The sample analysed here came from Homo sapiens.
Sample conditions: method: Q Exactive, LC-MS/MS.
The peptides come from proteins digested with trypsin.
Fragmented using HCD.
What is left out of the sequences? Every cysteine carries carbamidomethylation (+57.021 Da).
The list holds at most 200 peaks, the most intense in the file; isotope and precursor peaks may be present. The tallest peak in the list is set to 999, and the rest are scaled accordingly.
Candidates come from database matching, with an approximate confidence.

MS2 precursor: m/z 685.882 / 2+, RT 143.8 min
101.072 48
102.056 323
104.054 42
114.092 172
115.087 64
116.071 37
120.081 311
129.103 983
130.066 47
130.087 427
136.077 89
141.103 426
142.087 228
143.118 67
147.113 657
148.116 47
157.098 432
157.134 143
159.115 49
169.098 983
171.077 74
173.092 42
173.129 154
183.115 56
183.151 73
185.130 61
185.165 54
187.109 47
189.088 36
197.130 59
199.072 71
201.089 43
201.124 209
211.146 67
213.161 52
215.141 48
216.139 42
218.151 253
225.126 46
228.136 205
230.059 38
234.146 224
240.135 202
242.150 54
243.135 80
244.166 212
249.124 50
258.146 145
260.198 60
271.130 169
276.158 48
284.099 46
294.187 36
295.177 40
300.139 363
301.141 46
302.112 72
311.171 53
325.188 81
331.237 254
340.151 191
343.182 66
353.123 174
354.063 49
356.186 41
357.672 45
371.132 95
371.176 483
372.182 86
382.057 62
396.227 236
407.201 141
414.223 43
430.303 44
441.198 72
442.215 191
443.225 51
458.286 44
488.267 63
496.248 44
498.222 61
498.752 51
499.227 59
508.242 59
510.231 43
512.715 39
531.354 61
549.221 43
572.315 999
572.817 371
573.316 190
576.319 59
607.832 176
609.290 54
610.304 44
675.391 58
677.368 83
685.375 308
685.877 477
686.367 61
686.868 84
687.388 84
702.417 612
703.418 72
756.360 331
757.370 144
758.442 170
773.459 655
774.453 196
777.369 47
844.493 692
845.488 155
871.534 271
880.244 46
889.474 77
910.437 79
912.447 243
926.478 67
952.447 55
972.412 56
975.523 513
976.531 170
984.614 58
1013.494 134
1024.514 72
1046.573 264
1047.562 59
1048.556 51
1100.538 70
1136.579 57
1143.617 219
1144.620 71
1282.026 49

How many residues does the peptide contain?
14 amino acid residues.

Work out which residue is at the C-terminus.
Lysine, K.

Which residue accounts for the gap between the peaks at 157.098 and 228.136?
Measured gap 71.038 versus residue mass 71.037: a match to alanine (A).

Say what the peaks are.
- 147.113: y1 +K
- 218.151: y2 +A
- 331.237: y3 +I
- 430.303: y4 +V
- 531.354: y5 +T
- 702.417: y7 +GN
- 773.459: y8 +A
- 844.493: y9 +A
- 975.523: y10 +M
- 488.267: y10^2+
- 1046.573: y11 +A
- 1143.617: y12 +P
- 572.315: y12^2+
- 607.832: y13^2+ +A
- 157.098: b1 +[+43.0058]-I
- 228.136: b2 +A
- 325.188: b3 +P
- 396.227: b4 +A
- 130.087: y1-17
- 201.124: y2-17
- 1136.579: b12-17
- 129.103: a1
- 677.368: precursor-17^2+
- 685.877: precursor^2+
- 141.103: int(AP-28)
- 157.134: int(IA-28)
- 169.098: int(AP)
- 185.130: int(IA)
- 185.165: int(VI-28)
- 213.161: int(VI)
- 240.135: int(APA)
- 300.139: int(PAM)
- 371.176: int(APAM)
- 442.215: int(PAMAA)
- 104.054: Imm-M
- 148.116: y1 iso1
- 301.141: int(PAM) iso1
- 372.182: int(APAM) iso1
- 572.817: y12^2+ iso1
- 573.316: y12^2+ iso2
- 703.418: y7 iso1
- 976.531: y10 iso1
- 1144.620: y12 iso1

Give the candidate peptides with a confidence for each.
[+43.0058]-IAPAMAAGNTVIAK (confidence 99%)

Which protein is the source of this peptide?
2-aminomuconic semialdehyde dehydrogenase (ALDH8A1, Q9H2A2), residues 165 to 178.